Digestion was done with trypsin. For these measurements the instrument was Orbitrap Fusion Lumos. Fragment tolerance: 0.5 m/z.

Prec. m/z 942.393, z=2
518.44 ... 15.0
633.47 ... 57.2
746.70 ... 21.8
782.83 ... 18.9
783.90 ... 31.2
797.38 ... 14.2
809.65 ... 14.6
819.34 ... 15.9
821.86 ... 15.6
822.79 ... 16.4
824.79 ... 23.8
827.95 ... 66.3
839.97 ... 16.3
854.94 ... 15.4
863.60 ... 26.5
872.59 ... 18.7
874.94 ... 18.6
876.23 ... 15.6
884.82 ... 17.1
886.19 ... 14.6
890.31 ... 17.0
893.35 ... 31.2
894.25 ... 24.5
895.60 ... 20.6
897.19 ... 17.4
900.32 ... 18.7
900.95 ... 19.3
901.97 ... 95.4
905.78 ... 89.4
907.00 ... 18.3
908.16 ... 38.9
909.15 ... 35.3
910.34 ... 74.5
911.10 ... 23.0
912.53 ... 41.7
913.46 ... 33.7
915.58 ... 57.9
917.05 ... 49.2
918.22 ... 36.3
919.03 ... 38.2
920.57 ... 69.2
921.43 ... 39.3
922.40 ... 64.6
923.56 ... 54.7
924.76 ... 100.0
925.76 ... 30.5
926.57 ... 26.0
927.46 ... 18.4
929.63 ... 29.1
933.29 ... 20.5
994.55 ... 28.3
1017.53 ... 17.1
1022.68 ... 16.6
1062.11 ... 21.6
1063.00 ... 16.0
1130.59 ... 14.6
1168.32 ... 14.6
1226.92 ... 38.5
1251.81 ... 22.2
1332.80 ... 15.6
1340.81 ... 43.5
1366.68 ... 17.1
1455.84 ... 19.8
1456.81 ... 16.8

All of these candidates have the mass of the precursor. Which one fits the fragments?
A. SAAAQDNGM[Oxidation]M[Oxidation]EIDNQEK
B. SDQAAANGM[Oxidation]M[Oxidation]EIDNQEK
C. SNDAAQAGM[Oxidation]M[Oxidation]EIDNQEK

A.

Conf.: firm, 99%
Annotated peaks:
mz,ion
518.44,y4+
633.47,y5+
746.70,y6+
1022.68,y8+
1226.92,y10+
1340.81,y11+
1455.84,y12+
827.95,y14++
863.60,y15++
1251.81,b12+
1366.68,b13+
1456.81,y12+ 13C